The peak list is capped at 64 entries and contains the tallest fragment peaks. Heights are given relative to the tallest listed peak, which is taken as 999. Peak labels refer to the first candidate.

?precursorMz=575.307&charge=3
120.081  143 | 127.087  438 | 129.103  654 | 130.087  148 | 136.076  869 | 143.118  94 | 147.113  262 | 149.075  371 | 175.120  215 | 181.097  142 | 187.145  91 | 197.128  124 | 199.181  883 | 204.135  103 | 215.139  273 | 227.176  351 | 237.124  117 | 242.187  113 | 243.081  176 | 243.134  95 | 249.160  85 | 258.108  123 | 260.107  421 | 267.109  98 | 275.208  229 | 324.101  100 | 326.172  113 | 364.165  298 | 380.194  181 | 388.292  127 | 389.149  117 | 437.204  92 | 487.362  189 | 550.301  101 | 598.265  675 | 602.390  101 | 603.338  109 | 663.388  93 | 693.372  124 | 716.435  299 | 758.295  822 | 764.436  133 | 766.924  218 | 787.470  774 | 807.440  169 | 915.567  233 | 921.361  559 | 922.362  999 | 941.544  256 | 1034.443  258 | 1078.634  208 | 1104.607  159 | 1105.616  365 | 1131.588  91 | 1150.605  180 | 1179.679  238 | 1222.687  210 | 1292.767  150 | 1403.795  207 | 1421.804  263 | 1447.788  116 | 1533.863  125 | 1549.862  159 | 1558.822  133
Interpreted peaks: no assignments
Peptide: not identified

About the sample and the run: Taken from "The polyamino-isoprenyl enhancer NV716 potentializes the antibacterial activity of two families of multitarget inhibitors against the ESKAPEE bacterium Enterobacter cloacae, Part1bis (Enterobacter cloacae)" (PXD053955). Sampled organism(s): Enterobacter cloacae. enzyme=trypsin. The experiment used Q Exactive Plus as its mass spectrometer. Fragment peaks have been charge-reduced to 1+ wherever their charge could be determined.